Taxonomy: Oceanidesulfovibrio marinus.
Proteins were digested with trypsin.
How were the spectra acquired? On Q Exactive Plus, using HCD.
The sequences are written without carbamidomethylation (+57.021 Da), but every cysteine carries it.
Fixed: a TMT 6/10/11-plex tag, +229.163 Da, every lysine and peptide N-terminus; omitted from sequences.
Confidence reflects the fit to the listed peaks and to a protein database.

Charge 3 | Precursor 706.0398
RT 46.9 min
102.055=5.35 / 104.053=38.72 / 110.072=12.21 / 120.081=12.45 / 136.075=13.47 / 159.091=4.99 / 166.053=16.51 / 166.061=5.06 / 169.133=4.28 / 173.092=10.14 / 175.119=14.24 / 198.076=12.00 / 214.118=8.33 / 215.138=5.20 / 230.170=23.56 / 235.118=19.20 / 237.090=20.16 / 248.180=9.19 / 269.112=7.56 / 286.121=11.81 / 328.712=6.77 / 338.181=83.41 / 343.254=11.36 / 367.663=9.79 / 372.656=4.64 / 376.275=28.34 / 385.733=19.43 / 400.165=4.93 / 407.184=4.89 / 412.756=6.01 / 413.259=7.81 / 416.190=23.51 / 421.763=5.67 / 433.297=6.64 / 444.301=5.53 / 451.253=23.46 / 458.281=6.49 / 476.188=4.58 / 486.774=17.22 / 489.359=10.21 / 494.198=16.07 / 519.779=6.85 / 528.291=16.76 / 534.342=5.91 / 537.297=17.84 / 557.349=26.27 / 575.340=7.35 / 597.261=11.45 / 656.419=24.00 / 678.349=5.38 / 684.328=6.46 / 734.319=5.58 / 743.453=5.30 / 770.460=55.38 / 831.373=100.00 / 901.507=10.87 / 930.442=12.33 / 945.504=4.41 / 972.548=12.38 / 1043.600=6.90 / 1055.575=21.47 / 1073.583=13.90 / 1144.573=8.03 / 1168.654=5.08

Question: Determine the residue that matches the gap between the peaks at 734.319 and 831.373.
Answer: Delta = 97.054; match: proline (P) (residue mass 97.053).

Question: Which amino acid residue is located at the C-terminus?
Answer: Arginine (R)

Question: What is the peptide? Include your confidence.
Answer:
1) DIVVNMATLVPHSGDYR	secure, 98%

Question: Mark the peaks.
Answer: imm. M at 104.053, imm. H at 110.072, imm. Y at 136.075, internal AT at 173.092, y1 at 175.119, internal VN at 214.118, internal TL at 215.138, whole tag at 230.170, internal PH at 235.118, y2 at 338.181, y6(2+) at 367.663, y7-H2O(2+) at 407.184, y7(2+) at 416.190, b2 at 458.281, internal PHSGD at 494.198, b3 at 557.349, y5 at 597.261, b4 at 656.419, y6 at 734.319, b5 at 770.460, y7 at 831.373, b6 at 901.507, y8 at 930.442, b8-H2O at 1055.575, b8 at 1073.583, y10 at 1144.573, b9-H2O at 1168.654